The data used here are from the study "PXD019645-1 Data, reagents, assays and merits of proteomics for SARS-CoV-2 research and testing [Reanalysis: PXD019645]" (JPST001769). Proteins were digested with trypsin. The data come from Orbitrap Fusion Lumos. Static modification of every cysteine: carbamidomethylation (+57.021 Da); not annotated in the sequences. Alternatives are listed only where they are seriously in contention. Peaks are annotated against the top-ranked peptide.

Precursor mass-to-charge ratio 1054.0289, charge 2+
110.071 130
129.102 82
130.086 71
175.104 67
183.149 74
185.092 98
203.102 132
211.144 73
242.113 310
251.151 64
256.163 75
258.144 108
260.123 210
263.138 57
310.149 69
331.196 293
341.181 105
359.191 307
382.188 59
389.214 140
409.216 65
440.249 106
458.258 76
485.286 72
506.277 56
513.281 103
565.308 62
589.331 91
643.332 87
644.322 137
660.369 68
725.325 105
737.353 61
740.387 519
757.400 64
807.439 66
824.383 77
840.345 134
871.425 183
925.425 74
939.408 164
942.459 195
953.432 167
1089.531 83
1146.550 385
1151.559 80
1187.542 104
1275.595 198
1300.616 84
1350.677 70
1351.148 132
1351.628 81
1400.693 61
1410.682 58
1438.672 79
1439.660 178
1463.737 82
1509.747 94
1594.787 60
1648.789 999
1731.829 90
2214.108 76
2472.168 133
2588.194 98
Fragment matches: 389.214 y3, 589.331 y5, 660.369 y6, 807.439 y7, 1350.677 y12, 1463.737 y13, 1594.787 y14, 1731.829 y15, 263.138 b2, 513.281 b4, 644.322 b5, 757.400 b6, 1187.542 b10, 1300.616 b11, 129.102 y1-18, 130.086 y1-17, 258.144 y2-17, 643.332 y6-17, 485.286 a4, 110.071 immonium H
Candidate: YVLHMIEDGEIFASINQK
Match confidence: 99%
Modifications: none
Theoretical neutral mass: 2106.0456 Da
Bonds covered: 10 of 17
Precursor neutral mass: 2106.043 Da